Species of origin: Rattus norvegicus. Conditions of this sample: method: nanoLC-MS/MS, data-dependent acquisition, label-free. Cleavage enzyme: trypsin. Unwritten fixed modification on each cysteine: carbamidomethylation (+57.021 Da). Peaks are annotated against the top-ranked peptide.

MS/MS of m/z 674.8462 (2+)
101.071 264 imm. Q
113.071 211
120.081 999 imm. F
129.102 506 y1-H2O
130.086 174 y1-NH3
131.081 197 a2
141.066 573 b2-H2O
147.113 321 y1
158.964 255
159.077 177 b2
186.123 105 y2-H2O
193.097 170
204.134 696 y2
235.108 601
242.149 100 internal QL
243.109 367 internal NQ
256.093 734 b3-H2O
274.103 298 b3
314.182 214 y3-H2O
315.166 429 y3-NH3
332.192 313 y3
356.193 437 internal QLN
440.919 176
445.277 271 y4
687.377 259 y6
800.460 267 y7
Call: GTDFQLNQLQGK (confidence 99%)
Elemental formula: C58H93N17O20 | Theoretical neutral mass: 1347.6783 Da | Matched intensity: 84% | Bonds covered: 8 of 11 | Order not fixed by the main ion series: G1-T2, F4-Q5, N7-Q8